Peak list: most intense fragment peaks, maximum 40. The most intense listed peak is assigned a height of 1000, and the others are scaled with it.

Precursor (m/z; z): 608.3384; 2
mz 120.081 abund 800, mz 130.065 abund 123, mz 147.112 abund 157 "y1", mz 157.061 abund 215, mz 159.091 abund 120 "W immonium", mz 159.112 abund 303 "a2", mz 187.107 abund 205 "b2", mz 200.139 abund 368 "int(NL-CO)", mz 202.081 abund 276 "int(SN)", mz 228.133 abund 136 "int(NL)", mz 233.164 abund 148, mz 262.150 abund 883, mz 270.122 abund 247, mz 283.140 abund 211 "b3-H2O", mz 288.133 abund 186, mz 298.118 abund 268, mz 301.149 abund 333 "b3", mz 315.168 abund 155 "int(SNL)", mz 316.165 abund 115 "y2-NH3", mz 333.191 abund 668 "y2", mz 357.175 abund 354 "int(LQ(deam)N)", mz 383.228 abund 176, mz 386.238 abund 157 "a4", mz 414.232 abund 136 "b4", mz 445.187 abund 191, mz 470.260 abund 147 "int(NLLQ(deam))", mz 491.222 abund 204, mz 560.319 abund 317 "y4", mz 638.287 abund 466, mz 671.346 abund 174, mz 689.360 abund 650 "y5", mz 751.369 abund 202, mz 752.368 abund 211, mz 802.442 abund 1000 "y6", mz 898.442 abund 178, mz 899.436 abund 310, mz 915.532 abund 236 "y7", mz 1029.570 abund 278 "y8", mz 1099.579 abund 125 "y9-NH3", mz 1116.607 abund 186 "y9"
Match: VSNLLQ(deam)NIWK
Confidence: 0.95
Could also be: none in contention
PTMs: deamidation on Q6
Precursor mass error: -3.0 ppm
Matched intensity: 57%
Bond coverage: 8 of 9
From protein: Ubiquitin carboxyl-terminal hydrolase 38 (USP38, Q8NB14)
Position in protein: 198-207
Taxon: Homo sapiens
Neutral mass: 1214.662 Da

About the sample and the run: The sample was prepared from Homo sapiens. Digestion of the proteins employed trypsin. The method of fragmentation was HCD.